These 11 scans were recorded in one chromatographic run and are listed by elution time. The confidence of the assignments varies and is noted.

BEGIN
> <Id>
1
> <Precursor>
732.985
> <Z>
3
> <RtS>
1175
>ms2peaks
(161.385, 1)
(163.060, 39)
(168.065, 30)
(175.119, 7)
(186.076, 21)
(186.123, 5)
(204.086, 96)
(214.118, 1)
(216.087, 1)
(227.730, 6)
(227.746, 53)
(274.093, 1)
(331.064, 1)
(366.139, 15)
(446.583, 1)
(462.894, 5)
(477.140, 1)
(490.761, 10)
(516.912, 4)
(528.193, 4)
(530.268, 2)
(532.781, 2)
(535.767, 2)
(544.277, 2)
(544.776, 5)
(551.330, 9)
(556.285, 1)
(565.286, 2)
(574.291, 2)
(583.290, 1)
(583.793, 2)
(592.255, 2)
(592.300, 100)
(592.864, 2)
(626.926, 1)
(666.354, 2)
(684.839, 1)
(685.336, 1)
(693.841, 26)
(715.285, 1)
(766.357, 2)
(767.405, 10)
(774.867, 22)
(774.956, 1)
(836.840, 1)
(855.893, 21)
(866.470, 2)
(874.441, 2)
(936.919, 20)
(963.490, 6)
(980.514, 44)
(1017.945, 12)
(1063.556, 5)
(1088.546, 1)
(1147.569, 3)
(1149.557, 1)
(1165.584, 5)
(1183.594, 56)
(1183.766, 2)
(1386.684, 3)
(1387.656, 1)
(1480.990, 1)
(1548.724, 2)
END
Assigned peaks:
mz,ion
175.12,y1 +R
551.33,y4 +TFK
666.35,y5 +D
767.41,y6 +T
866.47,y7 +V
214.12,b2 +NV
186.12,a2
168.07,HexNAc-2H2O
186.08,HexNAc-H2O
204.09,HexNAc
366.14,HexHexNAc
462.89,Y2^3
490.76,Y0^2
516.91,Y3^3
528.19,Hex2HexNAc
592.30,Y1^2
693.84,Y2^2
774.87,Y3^2
855.89,Y4^2
936.92,Y5^2
980.51,Y0
1183.59,Y1
1386.68,Y2
1548.72,Y3
Shortlist:
- N(HexNAc2Hex5)VTDTFKR | probable, 90%
Mods: an N-glycan of composition HexNAc2Hex5 on N1
Precursor neutral mass: 2195.933 Da
Order not shown by the fragments: T5-K7

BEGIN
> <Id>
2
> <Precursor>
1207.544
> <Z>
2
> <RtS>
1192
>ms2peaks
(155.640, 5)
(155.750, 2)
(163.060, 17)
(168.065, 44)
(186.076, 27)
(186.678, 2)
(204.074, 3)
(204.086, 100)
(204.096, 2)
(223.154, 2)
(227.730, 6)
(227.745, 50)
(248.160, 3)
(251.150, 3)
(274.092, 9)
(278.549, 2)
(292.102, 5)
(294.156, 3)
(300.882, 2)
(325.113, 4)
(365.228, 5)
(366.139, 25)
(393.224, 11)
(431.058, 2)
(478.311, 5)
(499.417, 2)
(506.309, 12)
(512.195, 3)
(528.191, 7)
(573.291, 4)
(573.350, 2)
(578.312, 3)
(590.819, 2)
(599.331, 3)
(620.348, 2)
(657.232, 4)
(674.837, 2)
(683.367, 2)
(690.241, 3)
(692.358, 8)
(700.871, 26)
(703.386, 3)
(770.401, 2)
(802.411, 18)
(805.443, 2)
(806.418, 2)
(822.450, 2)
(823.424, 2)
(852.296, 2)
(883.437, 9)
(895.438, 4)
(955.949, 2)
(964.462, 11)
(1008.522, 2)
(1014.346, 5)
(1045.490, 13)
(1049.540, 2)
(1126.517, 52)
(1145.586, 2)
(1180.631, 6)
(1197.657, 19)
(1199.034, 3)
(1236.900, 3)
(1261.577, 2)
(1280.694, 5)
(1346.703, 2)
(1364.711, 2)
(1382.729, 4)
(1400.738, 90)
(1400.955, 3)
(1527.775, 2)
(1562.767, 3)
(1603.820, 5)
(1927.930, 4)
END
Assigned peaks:
mz,ion
248.16,y2 +TK
578.31,y5 +TTQ
692.36,y6 +N
805.44,y7 +I
393.22,b4
506.31,b5 +I
620.35,b6 +N
822.45,b8 +TT
703.39,b7-H2O
365.23,a4
478.31,a5
168.07,HexNAc-2H2O
186.08,HexNAc-H2O
204.09,HexNAc
366.14,HexHexNAc
528.19,Hex2HexNAc
599.33,Y0^2
700.87,Y1^2
802.41,Y2^2
883.44,Y3^2
964.46,Y4^2
1045.49,Y5^2
1197.66,Y0
1400.74,Y1
1603.82,Y2
1927.93,Y4
223.15,int. HI-CO
251.15,int. HI
294.16,int. GVH
Shortlist:
- VGVHINTTQTK carrying about 1216 Da of N-glycan of unsettled composition | probable, 90%
Precursor neutral mass: 2413.073 Da

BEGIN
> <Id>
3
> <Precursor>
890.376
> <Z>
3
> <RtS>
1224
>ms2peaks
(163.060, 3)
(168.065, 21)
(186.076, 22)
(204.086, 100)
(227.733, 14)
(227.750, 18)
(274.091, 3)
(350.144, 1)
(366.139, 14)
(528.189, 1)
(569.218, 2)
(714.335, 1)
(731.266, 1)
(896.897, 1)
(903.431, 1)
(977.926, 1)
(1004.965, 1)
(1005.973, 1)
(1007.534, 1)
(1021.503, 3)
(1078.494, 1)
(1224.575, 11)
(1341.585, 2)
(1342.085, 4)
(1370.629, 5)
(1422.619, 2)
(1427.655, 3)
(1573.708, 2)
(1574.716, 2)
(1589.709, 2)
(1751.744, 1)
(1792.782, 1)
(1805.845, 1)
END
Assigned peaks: none made
Shortlist: unidentified
Precursor neutral mass: 2668.106 Da

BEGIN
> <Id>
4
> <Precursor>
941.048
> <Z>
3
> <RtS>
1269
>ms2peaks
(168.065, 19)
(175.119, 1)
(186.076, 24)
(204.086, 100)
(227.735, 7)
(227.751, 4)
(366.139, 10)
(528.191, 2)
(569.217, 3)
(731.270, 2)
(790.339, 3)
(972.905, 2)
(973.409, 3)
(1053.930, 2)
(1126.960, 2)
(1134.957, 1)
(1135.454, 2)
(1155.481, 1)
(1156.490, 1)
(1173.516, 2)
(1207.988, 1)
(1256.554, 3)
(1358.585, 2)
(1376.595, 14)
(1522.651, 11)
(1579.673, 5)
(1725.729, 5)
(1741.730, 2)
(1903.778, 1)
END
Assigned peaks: none made
Shortlist: no reliable match
Precursor neutral mass: 2820.122 Da

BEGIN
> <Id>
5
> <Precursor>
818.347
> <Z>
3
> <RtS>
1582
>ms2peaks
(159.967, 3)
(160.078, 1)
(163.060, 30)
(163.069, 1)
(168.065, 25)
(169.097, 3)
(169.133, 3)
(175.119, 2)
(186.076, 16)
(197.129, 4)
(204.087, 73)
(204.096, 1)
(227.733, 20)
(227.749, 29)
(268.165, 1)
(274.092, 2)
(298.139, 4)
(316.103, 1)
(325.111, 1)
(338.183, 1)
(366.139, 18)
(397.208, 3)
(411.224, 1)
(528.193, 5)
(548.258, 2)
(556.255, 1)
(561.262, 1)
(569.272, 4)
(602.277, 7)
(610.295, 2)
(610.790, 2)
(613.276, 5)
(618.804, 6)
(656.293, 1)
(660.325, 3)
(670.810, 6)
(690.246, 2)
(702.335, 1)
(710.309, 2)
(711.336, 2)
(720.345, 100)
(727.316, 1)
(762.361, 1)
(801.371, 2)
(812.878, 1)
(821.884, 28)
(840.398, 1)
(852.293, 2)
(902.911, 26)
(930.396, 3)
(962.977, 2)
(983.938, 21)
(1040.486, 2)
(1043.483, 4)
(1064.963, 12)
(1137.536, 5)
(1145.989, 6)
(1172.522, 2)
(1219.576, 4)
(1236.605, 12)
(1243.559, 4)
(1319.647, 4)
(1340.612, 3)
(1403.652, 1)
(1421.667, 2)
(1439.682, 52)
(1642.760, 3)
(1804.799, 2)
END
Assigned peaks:
mz,ion
175.12,y1 +R
338.18,y2 +Y
556.26,y4 +SM
613.28,y5 +G
727.32,y6 +N
840.40,y7 +L
1040.49,y9 +AE
1137.54,y10 +P
569.27,y10^2
197.13,b2 +VP
268.17,b3 +A
397.21,b4 +E
298.14,y5-H2O^2
169.13,a2
168.07,HexNAc-2H2O
186.08,HexNAc-H2O
204.09,HexNAc
366.14,HexHexNAc
528.19,Hex2HexNAc
548.26,Y2^3
602.28,Y3^3
618.80,Y0^2
656.29,Y4^3
710.31,Y5^3
720.35,Y1^2
821.88,Y2^2
902.91,Y3^2
983.94,Y4^2
1064.96,Y5^2
1236.61,Y0
1439.68,Y1
1642.76,Y2
1804.80,Y3
169.10,int. PA
411.22,int. PAEL
Shortlist:
- VPAELN(HexNAc2Hex5)GSMYR | probable, 90%
Mods: an N-glycan of composition HexNAc2Hex5 on N6
Precursor neutral mass: 2452.019 Da
Order not shown by the fragments: S8-M9

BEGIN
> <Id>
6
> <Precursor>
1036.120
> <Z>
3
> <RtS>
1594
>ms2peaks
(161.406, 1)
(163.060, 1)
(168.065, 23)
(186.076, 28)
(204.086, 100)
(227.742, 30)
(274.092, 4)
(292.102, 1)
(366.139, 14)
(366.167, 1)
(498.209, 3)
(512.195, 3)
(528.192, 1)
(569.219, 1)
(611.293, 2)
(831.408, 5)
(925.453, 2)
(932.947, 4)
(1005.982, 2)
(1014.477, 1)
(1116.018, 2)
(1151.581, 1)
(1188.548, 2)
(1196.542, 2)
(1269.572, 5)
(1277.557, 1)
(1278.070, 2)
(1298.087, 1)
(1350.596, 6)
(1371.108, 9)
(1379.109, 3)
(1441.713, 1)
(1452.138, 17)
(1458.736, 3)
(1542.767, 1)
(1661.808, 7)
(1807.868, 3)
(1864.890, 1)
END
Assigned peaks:
mz,ion
498.21,b4
611.29,b5 +L
925.45,b8 +SNL
831.41,y8-NH3
168.07,HexNAc-2H2O
186.08,HexNAc-H2O
204.09,HexNAc
366.14,HexHexNAc
512.20,HexHexNAcFuc
528.19,Hex2HexNAc
932.95,Y2^2
1005.98,Y2+Fuc^2
1458.74,Y0
1661.81,Y1
1807.87,Y1+Fuc
1864.89,Y2
Shortlist:
- SSWHLSNLNATTK with an N-glycan of about 1648 Da, composition not settled | probable, 90%
Precursor neutral mass: 3105.338 Da

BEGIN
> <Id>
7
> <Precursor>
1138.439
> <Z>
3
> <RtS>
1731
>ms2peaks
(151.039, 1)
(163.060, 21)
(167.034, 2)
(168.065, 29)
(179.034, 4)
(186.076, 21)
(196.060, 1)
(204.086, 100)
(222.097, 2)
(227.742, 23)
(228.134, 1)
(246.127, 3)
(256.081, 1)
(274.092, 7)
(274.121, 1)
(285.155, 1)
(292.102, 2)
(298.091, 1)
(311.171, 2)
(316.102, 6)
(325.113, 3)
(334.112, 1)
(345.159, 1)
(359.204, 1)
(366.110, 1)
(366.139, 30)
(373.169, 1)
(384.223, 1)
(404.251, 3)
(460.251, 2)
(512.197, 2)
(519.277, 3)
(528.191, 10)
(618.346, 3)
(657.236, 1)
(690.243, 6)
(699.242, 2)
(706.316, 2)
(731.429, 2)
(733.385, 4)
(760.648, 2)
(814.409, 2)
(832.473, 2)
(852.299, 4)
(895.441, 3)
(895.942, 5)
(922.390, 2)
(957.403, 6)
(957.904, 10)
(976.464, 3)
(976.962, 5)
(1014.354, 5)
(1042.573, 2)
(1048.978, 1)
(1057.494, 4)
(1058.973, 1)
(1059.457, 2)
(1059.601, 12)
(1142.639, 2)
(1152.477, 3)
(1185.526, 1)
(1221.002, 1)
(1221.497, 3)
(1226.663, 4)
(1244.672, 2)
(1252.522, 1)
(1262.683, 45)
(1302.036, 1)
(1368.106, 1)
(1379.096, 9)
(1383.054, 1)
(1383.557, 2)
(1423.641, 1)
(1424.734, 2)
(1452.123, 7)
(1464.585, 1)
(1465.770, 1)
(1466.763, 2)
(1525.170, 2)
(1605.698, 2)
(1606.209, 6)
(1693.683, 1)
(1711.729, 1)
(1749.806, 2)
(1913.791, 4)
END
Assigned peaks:
mz,ion
359.20,y3 +PSR
460.25,y4 +T
706.32,y6 +MD
922.39,y8 +TD
1252.52,y11 +GSW
274.12,b2 +C(cam)L
345.16,b3 +A
246.13,a2
168.07,HexNAc-2H2O
186.08,HexNAc-H2O
204.09,HexNAc
366.14,HexHexNAc
528.19,Hex2HexNAc
957.40,Y1^2
1221.00,Y4^2
1913.79,Y1
957.90,Y1^2 13C
1221.50,Y4^2 13C
Shortlist:
- C(cam)LANGSWTDMDTPSR, glycosylated (about 1703 Da of glycan, composition uncertain) | probable, 90%
Precursor neutral mass: 3412.295 Da

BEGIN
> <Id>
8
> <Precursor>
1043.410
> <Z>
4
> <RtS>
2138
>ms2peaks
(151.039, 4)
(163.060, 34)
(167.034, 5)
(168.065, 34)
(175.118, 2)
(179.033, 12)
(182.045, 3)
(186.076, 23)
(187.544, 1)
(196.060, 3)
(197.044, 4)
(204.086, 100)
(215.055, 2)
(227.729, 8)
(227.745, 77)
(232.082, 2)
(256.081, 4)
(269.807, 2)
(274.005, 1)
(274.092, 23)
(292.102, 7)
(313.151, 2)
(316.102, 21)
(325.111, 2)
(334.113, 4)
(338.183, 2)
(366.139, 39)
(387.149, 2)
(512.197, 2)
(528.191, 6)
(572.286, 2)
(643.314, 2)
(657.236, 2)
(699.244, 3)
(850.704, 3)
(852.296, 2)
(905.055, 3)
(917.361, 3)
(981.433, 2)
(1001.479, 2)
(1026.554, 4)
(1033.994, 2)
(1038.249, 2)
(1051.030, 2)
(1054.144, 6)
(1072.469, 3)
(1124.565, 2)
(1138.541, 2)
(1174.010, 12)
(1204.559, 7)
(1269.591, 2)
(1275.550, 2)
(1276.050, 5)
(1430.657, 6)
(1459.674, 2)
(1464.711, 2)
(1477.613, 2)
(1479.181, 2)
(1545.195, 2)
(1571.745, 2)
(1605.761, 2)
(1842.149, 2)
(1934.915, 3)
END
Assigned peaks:
mz,ion
175.12,y1 +R
338.18,y2 +Y
572.29,y4 +SF
643.31,y5 +A
1001.48,y8 +PFN
387.15,b4
917.36,b8
168.07,HexNAc-2H2O
186.08,HexNAc-H2O
204.09,HexNAc
366.14,HexHexNAc
528.19,Hex2HexNAc
850.70,Y2^3
1072.47,Y0^2
1174.01,Y1^2
1275.55,Y2^2
1276.05,Y2^2 13C
Shortlist:
- AAEDWTENPEPFNASFYR plus an N-glycan near 2027 Da; its composition is open | probable, 90%
Precursor neutral mass: 4169.611 Da

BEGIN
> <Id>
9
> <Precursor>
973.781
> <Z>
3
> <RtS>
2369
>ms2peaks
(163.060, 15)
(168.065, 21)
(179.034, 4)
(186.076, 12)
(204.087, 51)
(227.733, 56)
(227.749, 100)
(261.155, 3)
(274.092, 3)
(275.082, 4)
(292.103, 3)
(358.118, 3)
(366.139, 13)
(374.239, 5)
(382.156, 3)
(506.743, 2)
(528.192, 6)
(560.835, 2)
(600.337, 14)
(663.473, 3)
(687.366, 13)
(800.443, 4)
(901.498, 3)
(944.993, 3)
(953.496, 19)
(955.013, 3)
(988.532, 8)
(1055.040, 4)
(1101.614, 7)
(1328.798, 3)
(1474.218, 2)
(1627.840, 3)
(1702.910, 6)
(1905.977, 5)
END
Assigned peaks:
mz,ion
261.16,y3 +GGK
374.24,y4 +L
600.34,y6 +PE
687.37,y7 +S
800.44,y8 +L
901.50,y9 +T
988.53,y10 +S
1101.61,y11 +L
275.08,b2 +NC(cam)
358.12,b3-H2O
168.07,HexNAc-2H2O
186.08,HexNAc-H2O
204.09,HexNAc
366.14,HexHexNAc
528.19,Hex2HexNAc
953.50,Y1^2
1055.04,Y2^2
1702.91,Y0
1905.98,Y1
Shortlist:
- NC(cam)TLLLSTLSPELGGK plus an N-glycan near 1216 Da; its composition is open | probable, 90%
Precursor neutral mass: 2918.321 Da

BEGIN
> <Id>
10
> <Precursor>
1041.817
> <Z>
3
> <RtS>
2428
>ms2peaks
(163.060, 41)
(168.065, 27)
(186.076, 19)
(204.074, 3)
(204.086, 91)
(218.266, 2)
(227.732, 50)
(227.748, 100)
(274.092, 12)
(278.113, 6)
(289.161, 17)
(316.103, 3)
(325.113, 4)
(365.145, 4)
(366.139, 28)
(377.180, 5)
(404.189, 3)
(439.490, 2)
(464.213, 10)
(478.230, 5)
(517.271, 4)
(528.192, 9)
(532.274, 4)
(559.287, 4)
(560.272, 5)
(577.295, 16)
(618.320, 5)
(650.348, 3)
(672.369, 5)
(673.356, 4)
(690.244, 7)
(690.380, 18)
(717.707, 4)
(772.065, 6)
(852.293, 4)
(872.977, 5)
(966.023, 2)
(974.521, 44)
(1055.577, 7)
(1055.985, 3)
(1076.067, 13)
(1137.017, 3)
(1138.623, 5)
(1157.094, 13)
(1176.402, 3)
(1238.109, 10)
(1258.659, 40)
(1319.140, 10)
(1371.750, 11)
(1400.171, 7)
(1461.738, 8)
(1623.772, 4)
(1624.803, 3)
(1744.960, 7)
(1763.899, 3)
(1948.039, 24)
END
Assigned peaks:
mz,ion
289.16,y2 +NR
404.19,y3 +D
517.27,y4 +L
618.32,y5 +T
1055.58,y9
478.23,b4
577.30,b5 +V
690.38,b6 +I
559.29,b5-H2O
560.27,b5-NH3
672.37,b6-H2O
673.36,b6-NH3
168.07,HexNAc-2H2O
186.08,HexNAc-H2O
204.09,HexNAc
366.14,HexHexNAc
528.19,Hex2HexNAc
717.71,Y2^3
872.98,Y0^2
974.52,Y1^2
1076.07,Y2^2
1157.09,Y3^2
1238.11,Y4^2
1319.14,Y5^2
1744.96,Y0
1948.04,Y1
278.11,int. YN
365.15,int. SYN
377.18,int. YNV
464.21,int. SYNV
Shortlist:
- LSYNVIPLN(HexNAc2Hex6)LTLDNR | probable, 90%
Mods: an N-glycan of composition HexNAc2Hex6 on N9
Precursor neutral mass: 3122.429 Da
Order not shown by the fragments: L1-N4, P7-L10, N14-R15

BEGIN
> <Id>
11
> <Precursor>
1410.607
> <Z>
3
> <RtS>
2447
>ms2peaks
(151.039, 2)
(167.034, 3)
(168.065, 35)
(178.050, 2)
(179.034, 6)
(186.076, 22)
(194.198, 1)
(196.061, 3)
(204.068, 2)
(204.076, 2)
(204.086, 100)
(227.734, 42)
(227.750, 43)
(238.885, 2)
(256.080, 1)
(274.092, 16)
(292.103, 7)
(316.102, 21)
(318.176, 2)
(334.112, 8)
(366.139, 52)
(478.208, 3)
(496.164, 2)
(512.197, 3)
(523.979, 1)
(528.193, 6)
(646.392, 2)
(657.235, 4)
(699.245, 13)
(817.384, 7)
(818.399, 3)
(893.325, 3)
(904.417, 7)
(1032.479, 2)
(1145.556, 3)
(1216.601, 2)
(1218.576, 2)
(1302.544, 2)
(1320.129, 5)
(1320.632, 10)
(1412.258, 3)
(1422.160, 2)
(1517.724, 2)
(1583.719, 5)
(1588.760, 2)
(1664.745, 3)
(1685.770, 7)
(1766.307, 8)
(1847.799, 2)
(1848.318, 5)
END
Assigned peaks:
mz,ion
318.18,y3 +GNK
478.21,y4 +C(cam)
817.38,y7 +PEL
904.42,y8 +S
1032.48,y9 +Q
1145.56,y10 +L
1216.60,y11 +A
1517.72,y14 +TAE
1588.76,y15 +A
168.07,HexNAc-2H2O
186.08,HexNAc-H2O
204.09,HexNAc
366.14,HexHexNAc
512.20,HexHexNAcFuc
528.19,Hex2HexNAc
1218.58,Y0^2
1320.13,Y1^2
1583.72,Y4^2
1664.75,Y5^2
1320.63,Y1^2 13C
Shortlist:
- SLGEVNFTATAEALQSPELC(cam)GNK with an N-glycan of about 1794 Da, composition not settled | probable, 90%
Precursor neutral mass: 4228.799 Da

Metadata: The proteins had been digested by trypsin. Fragmentation used: HCD.